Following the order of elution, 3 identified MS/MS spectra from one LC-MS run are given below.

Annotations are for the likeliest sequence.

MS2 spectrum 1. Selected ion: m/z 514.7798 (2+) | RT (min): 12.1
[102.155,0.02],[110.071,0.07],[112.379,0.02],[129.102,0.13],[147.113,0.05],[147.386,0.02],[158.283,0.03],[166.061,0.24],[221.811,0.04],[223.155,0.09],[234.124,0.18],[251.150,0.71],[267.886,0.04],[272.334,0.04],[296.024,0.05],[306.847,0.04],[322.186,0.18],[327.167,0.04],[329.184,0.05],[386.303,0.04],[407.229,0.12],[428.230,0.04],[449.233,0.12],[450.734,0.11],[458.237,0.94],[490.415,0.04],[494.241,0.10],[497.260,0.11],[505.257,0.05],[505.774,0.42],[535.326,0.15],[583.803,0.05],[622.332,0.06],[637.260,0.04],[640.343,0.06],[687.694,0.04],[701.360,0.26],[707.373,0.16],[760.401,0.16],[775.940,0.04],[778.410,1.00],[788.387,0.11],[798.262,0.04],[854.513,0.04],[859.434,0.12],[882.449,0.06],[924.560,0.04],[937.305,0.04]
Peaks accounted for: 147.113 y1; 407.229 y3; 535.326 y4; 707.373 y6; 778.410 y7; 458.237 y8^2; 251.150 b2; 322.186 b3; 494.241 b5; 622.332 b6; 882.449 b8; 129.102 y1-18; 760.401 y7-18; 449.233 y8-18^2; 223.155 a2; 505.774 precursor-18^2; 110.071 imm. H
Peptide matches: {"IHAGDKPYK": "99%"}

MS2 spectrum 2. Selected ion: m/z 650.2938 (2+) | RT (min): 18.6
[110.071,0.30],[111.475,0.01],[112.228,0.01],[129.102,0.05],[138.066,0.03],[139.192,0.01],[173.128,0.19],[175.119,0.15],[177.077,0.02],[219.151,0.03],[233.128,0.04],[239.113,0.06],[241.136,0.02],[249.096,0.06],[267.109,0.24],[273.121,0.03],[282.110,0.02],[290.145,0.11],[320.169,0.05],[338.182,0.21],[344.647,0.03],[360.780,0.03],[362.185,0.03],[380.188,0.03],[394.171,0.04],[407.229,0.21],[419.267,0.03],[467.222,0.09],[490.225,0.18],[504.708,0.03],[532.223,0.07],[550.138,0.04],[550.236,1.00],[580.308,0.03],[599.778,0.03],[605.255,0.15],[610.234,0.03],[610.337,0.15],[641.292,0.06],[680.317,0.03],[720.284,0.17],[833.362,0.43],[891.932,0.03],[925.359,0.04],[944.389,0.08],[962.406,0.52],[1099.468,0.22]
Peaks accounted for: 175.119 y1; 290.145 y2; 490.225 y4; 605.255 y5; 720.284 y6; 833.362 y7; 962.406 y8; 1099.468 y9; 550.236 y9^2; 599.778 y10^2; 338.182 b3; 467.222 b4; 580.308 b5; 273.121 y2-17; 944.389 y8-18; 320.169 b3-18; 173.128 a2; 641.292 precursor-18^2; 239.113 HE-28 internal; 249.096 HE-18 internal; 267.109 HE internal; 110.071 imm. H
Peptide matches: {"TVHELDDAEDR": "99%"}

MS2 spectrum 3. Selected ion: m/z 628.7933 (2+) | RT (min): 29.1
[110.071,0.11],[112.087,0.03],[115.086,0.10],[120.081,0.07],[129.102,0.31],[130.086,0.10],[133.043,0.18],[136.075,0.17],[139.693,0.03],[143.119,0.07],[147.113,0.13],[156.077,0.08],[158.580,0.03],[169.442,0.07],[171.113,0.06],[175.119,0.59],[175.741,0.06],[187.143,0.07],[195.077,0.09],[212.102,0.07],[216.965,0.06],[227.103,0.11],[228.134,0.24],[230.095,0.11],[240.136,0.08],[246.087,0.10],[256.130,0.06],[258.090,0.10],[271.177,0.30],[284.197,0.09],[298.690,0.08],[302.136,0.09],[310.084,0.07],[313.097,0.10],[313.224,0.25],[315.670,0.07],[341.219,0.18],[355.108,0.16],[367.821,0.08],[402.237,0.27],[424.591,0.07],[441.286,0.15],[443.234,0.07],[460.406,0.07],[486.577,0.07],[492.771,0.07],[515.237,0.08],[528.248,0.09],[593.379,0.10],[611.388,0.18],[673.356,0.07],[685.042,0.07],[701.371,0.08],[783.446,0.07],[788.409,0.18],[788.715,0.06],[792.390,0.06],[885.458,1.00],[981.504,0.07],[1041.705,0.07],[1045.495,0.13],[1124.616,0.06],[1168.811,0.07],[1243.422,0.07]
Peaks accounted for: 175.119 y1; 315.670 y5^2; 701.371 y6; 788.409 y7; 885.458 y8; 443.234 y8^2; 1045.495 y9; 212.102 b2; 195.077 b2-17; 355.108 b3-17; 256.130 PSA internal; 112.087 imm. R-17; 133.043 imm. C(cam)
Peptide matches: {"NPC[Carbamidomethyl]PSAPTWAR": "99%"}

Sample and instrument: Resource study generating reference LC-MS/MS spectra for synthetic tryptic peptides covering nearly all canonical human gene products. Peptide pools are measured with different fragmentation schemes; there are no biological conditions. The sample: run type: standard. Note that fragmentation was by HCD. Material: synthetic peptides.